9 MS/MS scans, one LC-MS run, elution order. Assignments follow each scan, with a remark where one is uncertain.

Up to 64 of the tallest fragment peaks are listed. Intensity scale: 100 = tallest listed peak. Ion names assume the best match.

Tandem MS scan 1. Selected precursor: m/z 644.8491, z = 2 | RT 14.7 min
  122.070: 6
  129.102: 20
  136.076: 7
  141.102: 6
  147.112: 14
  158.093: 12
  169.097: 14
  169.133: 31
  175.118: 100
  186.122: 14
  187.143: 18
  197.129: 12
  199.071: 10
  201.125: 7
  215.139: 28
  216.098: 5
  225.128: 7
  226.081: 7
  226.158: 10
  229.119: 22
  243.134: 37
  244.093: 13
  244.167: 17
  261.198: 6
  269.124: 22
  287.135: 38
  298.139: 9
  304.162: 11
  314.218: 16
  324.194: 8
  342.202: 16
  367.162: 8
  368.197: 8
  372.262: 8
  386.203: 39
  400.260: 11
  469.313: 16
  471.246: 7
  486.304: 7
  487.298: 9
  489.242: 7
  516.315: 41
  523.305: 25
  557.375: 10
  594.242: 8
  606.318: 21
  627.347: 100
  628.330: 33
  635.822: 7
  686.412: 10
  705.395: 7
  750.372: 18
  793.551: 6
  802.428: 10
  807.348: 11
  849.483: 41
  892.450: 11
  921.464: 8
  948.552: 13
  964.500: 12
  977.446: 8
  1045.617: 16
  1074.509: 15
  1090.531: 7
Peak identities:
  147.112 y1
  244.167 y2
  372.262 y3
  557.375 y4
  686.412 y5
  849.483 y6
  948.552 y7
  1045.617 y8
  523.305 y8^2
  244.093 b2
  129.102 y1-H2O
  226.081 b2-H2O
  216.098 a2
  136.076 immonium Y
Proposed peptide: ENPVYEK(cam)KPK (70%) / other (30%)

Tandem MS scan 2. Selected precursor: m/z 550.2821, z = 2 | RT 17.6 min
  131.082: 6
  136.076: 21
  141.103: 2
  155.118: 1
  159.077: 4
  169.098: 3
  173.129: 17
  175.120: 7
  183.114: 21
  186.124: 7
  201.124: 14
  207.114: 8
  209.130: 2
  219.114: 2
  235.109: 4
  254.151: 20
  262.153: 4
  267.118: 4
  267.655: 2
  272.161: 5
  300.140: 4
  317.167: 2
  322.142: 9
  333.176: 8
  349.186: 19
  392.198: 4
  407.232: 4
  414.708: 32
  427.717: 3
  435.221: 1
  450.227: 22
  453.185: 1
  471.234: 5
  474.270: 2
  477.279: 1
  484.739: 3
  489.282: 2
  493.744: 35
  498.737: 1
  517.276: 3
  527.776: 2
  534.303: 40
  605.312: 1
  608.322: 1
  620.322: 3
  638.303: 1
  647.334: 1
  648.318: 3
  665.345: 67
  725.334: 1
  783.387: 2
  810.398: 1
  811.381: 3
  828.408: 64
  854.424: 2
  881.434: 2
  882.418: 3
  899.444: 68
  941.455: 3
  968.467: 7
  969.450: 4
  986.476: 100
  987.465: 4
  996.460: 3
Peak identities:
  175.120 y1
  262.153 y2
  349.186 y3
  534.303 y4
  267.655 y4^2
  665.345 y5
  333.176 y5^2
  828.408 y6
  414.708 y6^2
  899.444 y7
  450.227 y7^2
  986.476 y8
  493.744 y8^2
  201.124 b2
  272.161 b3
  435.221 b4
  517.276 y4-NH3
  647.334 y5-H2O
  648.318 y5-NH3
  810.398 y6-H2O
  811.381 y6-NH3
  881.434 y7-H2O
  882.418 y7-NH3
  968.467 y8-H2O
  969.450 y8-NH3
  484.739 y8-H2O^2
  183.114 b2-H2O
  254.151 b3-H2O
  173.129 a2
  407.232 a4
  131.082 int. SA-CO
  159.077 int. SA
  207.114 int. AY-CO
  235.109 int. AY
  317.167 int. MK(cam)
  322.142 int. SAY
  453.185 int. SAYM
  136.076 immonium Y
Proposed peptide: ISAYMK(cam)SSR (75%) / other (25%)

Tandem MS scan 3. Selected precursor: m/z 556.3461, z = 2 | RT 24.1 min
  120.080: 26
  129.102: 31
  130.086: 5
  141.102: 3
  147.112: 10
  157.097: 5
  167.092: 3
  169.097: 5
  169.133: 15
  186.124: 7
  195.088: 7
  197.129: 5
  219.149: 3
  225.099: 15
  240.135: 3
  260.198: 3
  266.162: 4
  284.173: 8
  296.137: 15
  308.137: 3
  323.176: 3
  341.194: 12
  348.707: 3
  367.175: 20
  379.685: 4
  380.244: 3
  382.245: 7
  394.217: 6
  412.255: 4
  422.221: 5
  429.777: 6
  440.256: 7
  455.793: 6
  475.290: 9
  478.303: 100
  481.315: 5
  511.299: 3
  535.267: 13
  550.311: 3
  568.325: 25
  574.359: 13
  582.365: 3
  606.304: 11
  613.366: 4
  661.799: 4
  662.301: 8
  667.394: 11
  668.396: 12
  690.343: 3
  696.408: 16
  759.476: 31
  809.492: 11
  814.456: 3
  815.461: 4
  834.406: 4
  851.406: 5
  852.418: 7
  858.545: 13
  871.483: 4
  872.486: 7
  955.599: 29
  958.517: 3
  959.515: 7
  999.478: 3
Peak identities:
  147.112 y1
  260.198 y2
  475.290 y4
  574.359 y5
  759.476 y6
  380.244 y6^2
  858.545 y7
  429.777 y7^2
  955.599 y8
  478.303 y8^2
  157.097 b2
  130.086 y1-NH3
  129.102 a2
  169.133 int. VP-CO
  197.129 int. VP
  382.245 int. PVK(cam)
  481.315 int. VPVK(cam)
  582.365 int. PVK(cam)VT
  696.408 int. PVK(cam)VTN
Proposed peptide: GVPVK(cam)VTNIK (75%) / other (25%)

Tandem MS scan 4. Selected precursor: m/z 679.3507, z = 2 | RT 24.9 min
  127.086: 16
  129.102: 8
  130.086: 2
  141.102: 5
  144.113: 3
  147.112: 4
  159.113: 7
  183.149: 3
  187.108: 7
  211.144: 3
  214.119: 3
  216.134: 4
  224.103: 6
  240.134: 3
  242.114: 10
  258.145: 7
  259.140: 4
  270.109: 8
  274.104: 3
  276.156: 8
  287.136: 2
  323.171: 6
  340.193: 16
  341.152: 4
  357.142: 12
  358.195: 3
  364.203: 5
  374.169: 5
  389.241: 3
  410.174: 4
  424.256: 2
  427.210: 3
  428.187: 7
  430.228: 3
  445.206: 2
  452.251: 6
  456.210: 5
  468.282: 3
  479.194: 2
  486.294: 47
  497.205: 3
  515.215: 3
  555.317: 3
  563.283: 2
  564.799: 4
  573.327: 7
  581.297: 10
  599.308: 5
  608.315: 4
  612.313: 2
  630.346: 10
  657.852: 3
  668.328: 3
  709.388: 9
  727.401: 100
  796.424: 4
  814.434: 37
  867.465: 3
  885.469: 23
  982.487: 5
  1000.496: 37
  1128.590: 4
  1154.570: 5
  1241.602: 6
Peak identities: none made
Proposed peptide: no peptide assigned

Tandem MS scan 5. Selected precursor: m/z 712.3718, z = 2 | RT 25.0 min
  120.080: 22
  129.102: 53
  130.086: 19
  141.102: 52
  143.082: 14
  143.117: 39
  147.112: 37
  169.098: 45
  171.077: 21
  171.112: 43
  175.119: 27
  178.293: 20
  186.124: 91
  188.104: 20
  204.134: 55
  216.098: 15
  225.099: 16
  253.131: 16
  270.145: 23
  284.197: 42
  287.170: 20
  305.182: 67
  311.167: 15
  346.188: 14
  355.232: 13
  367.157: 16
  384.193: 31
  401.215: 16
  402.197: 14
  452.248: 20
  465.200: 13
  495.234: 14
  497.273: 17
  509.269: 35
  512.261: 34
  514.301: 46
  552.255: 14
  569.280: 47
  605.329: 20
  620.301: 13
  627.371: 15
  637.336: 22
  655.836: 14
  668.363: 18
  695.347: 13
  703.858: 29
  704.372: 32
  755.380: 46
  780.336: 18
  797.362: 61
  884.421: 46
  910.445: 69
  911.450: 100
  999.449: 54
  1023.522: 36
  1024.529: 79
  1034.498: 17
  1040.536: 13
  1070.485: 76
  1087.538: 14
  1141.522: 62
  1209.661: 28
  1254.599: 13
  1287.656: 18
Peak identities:
  147.112 y1
  204.134 y2
  305.182 y3
  452.248 y4
  509.269 y5
  637.336 y6
  797.362 y7
  910.445 y8
  1023.522 y9
  512.261 y9^2
  216.098 b2
  401.215 b3
  514.301 b4
  627.371 b5
  129.102 y1-H2O
  130.086 y1-NH3
  186.124 y2-H2O
  287.170 y3-H2O
  620.301 y6-NH3
  780.336 y7-NH3
  384.193 b3-NH3
  497.273 b4-NH3
  188.104 a2
  703.858 precursor-NH3^2
  120.080 immonium F
Proposed peptide: NTK(cam)IIC(cam)QGFTGK (90%)
Formula: C61H102N18O19S
Mass error: +0.1 ppm

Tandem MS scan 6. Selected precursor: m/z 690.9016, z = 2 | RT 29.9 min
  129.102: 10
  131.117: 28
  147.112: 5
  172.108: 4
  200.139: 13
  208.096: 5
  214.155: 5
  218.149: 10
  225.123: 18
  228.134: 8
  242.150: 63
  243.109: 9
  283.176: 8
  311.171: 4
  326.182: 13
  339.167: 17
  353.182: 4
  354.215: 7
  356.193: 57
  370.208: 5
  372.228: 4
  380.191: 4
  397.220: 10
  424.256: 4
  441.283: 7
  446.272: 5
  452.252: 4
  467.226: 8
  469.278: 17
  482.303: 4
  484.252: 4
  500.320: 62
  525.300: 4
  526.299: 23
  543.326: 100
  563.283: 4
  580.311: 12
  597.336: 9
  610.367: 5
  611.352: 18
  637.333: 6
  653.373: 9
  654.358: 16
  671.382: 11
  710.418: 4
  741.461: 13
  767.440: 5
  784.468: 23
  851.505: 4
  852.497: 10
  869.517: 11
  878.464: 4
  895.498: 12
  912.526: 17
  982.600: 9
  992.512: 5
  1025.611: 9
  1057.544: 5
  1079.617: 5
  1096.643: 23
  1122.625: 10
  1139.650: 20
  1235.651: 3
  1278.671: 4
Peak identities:
  147.112 y1
  218.149 y2
  446.272 y4
  543.326 y5
  671.382 y6
  784.468 y7
  912.526 y8
  1025.611 y9
  1139.650 y10
  242.150 b2
  356.193 b3
  469.278 b4
  597.336 b5
  710.418 b6
  129.102 y1-H2O
  200.139 y2-H2O
  372.228 y3-NH3
  526.299 y5-NH3
  654.358 y6-NH3
  767.440 y7-NH3
  895.498 y8-NH3
  1122.625 y10-NH3
  225.123 b2-NH3
  339.167 b3-NH3
  452.252 b4-NH3
  580.311 b5-NH3
  214.155 a2
  441.283 a4
  228.134 int. NL
  243.109 int. QN
  326.182 int. PGK(carb)
  370.208 int. QLQ
  397.220 int. PGK(carb)A
  484.252 int. QNLQ
Proposed peptide: LQNLQLQPGK(carb)AK (90%)
Formula: C60H105N19O18
Mass error: +0.1 ppm

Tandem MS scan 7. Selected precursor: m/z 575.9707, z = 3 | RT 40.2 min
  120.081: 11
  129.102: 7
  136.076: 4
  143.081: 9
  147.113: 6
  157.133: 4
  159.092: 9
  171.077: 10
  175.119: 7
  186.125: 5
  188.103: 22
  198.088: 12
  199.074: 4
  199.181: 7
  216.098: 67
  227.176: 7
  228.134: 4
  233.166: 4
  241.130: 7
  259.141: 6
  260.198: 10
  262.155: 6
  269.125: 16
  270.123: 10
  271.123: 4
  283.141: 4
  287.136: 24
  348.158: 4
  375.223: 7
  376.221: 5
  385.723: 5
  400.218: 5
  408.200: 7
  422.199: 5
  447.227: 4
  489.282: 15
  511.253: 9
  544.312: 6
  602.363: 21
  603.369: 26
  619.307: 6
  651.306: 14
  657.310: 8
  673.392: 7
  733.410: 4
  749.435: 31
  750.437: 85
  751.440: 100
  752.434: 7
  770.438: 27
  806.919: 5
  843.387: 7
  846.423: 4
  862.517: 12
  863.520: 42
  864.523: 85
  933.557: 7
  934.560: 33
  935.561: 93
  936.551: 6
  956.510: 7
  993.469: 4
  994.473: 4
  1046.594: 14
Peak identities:
  147.113 y1
  260.198 y2
  375.223 y3
  602.363 y5
  673.392 y6
  770.438 y7
  385.723 y7^2
  956.510 y8
  806.919 y13^2
  129.102 y1-H2O
  752.434 y7-H2O
  159.092 immonium W
Proposed peptide: LPMNK(cam)EWPANLDLK (30%) / other (70%)

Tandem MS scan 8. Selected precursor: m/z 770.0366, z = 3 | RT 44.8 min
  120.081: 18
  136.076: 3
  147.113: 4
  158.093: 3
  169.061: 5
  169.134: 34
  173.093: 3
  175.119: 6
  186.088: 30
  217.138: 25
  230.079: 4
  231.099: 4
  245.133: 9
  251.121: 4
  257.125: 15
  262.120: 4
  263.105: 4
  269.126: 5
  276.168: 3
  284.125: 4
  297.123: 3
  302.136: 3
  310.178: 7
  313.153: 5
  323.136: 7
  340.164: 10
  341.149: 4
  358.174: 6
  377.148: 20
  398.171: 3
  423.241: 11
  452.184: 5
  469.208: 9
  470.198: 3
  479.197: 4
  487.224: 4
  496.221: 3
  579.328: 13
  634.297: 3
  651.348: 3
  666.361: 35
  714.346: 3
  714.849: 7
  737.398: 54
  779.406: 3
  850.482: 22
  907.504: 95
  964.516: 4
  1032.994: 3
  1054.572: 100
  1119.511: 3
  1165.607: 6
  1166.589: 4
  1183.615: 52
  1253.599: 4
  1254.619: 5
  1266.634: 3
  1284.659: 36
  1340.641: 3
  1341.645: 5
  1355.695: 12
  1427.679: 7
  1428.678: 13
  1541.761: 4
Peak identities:
  147.113 y1
  310.178 y2
  651.348 y5
  779.406 y6
  964.516 y7
  1166.589 y9
  1253.599 y10
  1340.641 y11
  1427.679 y12
  714.346 y12^2
  245.133 b2
  217.138 a2
  120.081 immonium F
  136.076 immonium Y
  1341.645 y11 isotope
  1428.678 y12 isotope
Proposed peptide: LMFNDFLSSSSDK(cam)QNNLYK (75%) / other (25%)

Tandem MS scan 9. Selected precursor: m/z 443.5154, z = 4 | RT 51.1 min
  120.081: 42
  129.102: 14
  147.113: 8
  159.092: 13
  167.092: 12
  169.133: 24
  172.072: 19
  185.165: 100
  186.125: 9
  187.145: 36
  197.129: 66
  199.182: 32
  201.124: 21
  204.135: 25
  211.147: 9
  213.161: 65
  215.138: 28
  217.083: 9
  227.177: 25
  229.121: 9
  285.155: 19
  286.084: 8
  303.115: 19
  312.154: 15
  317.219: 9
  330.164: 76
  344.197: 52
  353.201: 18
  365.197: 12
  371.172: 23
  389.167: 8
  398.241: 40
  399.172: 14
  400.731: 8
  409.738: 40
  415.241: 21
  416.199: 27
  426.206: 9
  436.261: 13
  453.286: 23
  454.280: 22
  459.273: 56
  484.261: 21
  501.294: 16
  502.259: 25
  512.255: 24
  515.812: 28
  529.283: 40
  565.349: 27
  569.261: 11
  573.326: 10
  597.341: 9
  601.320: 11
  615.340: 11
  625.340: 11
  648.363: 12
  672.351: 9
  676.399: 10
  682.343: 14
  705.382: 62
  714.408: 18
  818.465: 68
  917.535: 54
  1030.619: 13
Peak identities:
  147.113 y1
  204.135 y2
  317.219 y3
  454.280 y4
  648.363 y5
  705.382 y6
  818.465 y7
  409.738 y7^2
  917.535 y8
  459.273 y8^2
  1030.619 y9
  515.812 y9^2
  565.349 y10^2
  227.177 b2
  398.241 b4
  529.283 b5
  129.102 y1-H2O
  186.125 y2-H2O
  512.255 b5-NH3
  625.340 b6-NH3
  199.182 a2
  285.155 int. LGN
  303.115 int. GNM
  365.197 int. LGH(cam)
  389.167 int. GH(cam)H
  416.199 int. LGNM
Proposed peptide: LLGNMIVIVLGH(cam)HLGK (70%) / other (30%)

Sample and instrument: Sample origin: Mus musculus. Proteolysis: trypsin. Instrument used: Orbitrap Fusion Lumos. Fragmentation used: HCD.